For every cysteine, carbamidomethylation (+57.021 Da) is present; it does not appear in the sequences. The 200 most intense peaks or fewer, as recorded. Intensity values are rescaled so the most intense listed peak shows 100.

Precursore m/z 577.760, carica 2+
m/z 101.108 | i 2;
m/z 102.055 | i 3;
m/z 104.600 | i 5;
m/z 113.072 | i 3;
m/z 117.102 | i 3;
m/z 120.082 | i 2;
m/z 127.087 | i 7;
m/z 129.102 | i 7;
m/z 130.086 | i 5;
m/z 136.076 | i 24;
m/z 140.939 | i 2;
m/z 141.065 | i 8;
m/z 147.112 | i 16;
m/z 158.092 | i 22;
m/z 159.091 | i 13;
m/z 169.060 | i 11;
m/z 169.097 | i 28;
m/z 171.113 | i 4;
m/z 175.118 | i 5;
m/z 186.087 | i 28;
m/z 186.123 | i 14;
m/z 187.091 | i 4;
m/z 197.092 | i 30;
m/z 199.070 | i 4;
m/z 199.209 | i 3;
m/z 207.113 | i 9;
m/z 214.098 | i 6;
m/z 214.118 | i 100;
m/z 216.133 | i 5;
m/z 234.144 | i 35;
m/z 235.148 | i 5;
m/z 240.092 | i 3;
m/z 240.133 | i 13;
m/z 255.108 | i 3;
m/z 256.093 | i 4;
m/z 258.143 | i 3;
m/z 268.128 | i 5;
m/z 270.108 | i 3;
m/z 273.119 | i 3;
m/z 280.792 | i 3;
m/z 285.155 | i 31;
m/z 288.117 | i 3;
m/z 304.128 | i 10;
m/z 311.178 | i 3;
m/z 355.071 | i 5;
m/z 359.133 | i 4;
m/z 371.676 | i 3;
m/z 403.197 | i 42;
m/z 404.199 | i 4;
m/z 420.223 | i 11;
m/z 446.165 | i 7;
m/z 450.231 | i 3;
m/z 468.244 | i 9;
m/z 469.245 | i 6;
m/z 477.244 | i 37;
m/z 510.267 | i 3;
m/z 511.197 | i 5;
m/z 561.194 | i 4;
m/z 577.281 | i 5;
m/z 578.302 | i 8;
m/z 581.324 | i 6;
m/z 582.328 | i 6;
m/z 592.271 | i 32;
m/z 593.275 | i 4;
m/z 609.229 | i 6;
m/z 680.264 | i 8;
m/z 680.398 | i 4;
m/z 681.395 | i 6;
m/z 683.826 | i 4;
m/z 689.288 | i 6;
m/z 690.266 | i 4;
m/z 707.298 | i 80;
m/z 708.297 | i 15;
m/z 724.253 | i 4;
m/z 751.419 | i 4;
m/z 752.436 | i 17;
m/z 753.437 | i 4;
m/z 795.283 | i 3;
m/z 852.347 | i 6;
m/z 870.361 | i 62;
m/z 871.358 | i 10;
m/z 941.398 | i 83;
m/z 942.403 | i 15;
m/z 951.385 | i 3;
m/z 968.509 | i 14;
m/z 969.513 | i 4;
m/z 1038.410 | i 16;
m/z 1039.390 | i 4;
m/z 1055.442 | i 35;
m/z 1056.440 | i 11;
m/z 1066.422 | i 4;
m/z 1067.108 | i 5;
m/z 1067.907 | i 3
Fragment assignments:
147.112: y1 +K
234.144: y2 +S
420.223: y3 +W
477.244: y4 +G
592.271: y5 +D
707.298: y6 +D
870.361: y7 +Y
941.398: y8 +A
1055.442: y9 +N
214.118: b2 +VN
285.155: b3 +A
129.102: y1-H2O
130.086: y1-NH3
216.133: y2-H2O
403.197: y3-NH3
689.288: y6-H2O
690.266: y6-NH3
852.347: y7-H2O
1038.410: y9-NH3
197.092: b2-NH3
268.128: b3-NH3
186.123: a2
158.092: int(NA-CO)
186.087: int(NA)
359.133: int(DGW)
446.165: int(DGWS)
101.108: Imm-K
136.076: Imm-Y
159.091: Imm-W
187.091: int(NA) 13C
235.148: y2 13C
404.199: y3-NH3 13C
593.275: y5 13C
708.297: y6 13C
871.358: y7 13C
942.403: y8 13C
1056.440: y9 13C
Best candidate: VNAYDDGWSK [high, 99%]
Elemental formula: C51H71N13O18
Monoisotopic mass: 1153.5040 Da
Cleavages seen: 9 of 9
Protein: DUF1118 domain-containing protein (AXG93_2528s1640, A0A176WNR3)

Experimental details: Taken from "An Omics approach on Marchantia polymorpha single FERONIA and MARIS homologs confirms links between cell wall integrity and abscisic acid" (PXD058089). Source organism: Marchantia polymorpha. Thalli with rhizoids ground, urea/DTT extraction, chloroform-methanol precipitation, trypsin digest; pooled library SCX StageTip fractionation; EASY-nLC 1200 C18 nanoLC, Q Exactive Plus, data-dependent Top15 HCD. The peptides come from proteins digested with trypsin. Acquisition: HCD on Q Exactive Plus.